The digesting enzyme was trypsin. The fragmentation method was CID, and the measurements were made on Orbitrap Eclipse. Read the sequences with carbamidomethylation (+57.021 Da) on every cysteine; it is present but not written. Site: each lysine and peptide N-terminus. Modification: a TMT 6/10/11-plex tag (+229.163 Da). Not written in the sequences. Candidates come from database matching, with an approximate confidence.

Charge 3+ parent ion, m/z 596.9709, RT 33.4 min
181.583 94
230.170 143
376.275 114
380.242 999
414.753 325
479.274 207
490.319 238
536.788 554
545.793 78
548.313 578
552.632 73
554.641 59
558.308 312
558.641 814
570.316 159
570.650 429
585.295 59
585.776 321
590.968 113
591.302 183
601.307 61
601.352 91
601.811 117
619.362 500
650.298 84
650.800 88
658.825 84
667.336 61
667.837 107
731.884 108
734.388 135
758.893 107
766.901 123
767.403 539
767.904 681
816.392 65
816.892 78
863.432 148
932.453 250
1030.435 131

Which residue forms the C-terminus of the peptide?
The residue is lysine (K).

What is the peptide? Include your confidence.
KGDS[Phospho]EDENK (99%)

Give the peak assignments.
- y1, 376.275
- y2, 490.319
- y3, 619.362
- y4, 734.388
- y5, 863.432
- y6, 1030.435
- b3²⁺, 380.242
- b6²⁺, 585.776
- b7²⁺, 650.298
- y3-H2O, 601.352
- y6-H3PO4, 932.453
- b4-H3PO4²⁺, 414.753
- b5-H3PO4²⁺, 479.274
- b6-H3PO4²⁺, 536.788
- b7-H3PO4²⁺, 601.307
- parent-H2O³⁺, 590.968
- parent-NH3³⁺, 591.302
- whole tag, 230.170
- b7²⁺+i, 650.800

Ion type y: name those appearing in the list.
y1, y2, y3, y4, y5 and y6.

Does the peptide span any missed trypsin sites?
1 missed, following K1.

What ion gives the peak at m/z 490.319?
The ion y2 gives the peak at m/z 490.319; it corresponds to the last 2 residues (NK), charge 1+.

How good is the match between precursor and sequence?
With a calculated m/z of 596.9710, the error comes to -0.1 ppm.